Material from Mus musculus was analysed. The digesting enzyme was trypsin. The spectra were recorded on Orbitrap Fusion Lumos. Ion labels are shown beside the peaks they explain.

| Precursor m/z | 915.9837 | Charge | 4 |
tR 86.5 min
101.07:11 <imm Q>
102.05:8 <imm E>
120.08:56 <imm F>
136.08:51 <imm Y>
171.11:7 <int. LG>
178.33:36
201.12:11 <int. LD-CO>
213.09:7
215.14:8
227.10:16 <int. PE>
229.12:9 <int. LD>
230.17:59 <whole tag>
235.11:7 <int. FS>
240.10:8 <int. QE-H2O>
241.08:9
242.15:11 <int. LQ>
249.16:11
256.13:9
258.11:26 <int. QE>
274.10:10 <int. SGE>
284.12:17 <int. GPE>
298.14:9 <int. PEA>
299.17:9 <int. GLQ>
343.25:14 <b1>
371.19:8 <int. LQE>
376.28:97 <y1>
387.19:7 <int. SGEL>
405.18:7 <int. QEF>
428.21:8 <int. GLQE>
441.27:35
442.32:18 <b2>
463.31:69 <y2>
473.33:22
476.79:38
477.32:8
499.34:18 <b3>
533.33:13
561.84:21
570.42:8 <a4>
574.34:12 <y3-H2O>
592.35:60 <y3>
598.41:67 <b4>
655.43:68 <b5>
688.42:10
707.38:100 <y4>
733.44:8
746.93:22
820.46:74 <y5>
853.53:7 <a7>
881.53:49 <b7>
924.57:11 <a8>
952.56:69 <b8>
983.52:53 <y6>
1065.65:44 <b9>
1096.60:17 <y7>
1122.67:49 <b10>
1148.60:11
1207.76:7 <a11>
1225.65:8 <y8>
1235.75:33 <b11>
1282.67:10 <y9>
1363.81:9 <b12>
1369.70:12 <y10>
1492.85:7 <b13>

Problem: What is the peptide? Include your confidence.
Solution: [TMT6plex]-LVGVGPEALGLQEFLDGGYFSGELYLDESK[TMT6plex], confident

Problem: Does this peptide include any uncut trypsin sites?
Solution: Zero.